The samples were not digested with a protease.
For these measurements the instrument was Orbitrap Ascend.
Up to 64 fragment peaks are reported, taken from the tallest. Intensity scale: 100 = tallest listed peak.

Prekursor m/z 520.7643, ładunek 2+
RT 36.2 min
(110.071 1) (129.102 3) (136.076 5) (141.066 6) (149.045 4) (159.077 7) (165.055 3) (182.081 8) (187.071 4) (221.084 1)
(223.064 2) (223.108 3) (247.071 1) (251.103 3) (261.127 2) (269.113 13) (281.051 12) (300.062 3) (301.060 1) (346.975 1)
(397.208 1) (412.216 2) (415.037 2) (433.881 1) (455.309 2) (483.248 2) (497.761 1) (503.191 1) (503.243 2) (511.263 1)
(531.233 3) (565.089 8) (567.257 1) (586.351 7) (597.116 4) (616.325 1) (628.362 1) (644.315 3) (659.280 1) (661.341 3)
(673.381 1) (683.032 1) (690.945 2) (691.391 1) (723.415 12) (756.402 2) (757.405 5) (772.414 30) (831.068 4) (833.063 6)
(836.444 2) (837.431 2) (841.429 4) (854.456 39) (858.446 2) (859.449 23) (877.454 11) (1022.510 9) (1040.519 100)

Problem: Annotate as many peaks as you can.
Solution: 182.081 [y(1) +Y] | 269.113 [y(2) +S] | 397.208 [y(3) +K] | 723.415 [y(6) +GRL] | 854.456 [y(7) +M] | 187.071 [b(2) +GE] | 531.233 [b(5) +MGR] | 644.315 [b(6) +L] | 772.414 [b(7) +K] | 859.449 [b(8) +S] | 251.103 [y(2)-18] | 836.444 [y(7)-18] | 837.431 [y(7)-17] | 483.248 [y(8)-18^2+] | 841.429 [b(8)-18] | 159.077 [a(2)] | 503.243 [a(5)] | 616.325 [a(6)] | 1040.519 [parent] | 455.309 [int(GRLK)] | 136.076 [imm. Y]

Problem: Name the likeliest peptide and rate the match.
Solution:
1. GEMGRLKSY, probability 99%

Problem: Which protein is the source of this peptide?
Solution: NADPH--cytochrome P450 reductase (POR, P16435), residues 261 to 269.

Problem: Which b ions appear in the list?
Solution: b2, b5, b6, b7 and b8.

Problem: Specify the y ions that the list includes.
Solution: y1, y2, y3, y6 and y7.

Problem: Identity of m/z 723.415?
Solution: The ion observed at m/z 723.415 is y(6). It represents the last 6 residues (GRLKSY), charge 1+.